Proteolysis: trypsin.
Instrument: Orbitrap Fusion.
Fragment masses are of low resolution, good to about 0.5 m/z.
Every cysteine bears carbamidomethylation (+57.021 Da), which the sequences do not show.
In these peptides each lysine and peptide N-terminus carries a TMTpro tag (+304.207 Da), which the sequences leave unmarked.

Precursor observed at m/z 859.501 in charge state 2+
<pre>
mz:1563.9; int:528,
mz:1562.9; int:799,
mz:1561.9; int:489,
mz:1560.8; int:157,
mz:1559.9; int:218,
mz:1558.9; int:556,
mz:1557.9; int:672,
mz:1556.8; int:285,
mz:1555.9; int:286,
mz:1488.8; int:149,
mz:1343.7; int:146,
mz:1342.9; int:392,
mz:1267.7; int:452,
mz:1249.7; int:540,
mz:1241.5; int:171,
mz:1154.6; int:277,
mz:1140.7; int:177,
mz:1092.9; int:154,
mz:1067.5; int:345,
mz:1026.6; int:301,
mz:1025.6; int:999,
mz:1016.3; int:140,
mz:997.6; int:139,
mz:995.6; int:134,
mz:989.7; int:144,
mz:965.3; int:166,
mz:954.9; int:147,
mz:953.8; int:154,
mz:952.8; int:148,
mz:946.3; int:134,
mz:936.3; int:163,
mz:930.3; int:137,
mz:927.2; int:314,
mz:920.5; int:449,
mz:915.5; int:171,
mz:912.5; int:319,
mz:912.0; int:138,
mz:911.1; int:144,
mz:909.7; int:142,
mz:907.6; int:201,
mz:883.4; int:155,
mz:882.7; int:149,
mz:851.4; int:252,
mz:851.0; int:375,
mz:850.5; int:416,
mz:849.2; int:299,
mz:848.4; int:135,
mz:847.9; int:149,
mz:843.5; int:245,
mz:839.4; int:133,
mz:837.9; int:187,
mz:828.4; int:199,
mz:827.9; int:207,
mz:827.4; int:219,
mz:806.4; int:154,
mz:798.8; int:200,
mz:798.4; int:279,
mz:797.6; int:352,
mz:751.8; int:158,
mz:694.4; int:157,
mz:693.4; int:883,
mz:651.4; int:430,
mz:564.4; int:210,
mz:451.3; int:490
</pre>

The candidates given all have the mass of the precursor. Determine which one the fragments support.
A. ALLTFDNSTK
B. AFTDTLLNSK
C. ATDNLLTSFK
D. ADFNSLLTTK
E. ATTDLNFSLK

E, ATTDLNFSLK.

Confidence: very high
Labelled peaks:
y1 451.3
y2 564.4
y3 651.4
b4 693.4
b4 13C 694.4
b5 806.4
precursor-H2O²⁺ 850.5
y5 912.5
b6 920.5
y6 1025.6
y6 13C 1026.6
b7 1067.5
y7 1140.7
b8 1154.6
y8 1241.5
b9-H2O 1249.7
b9 1267.7
y9 1342.9
y9 13C 1343.7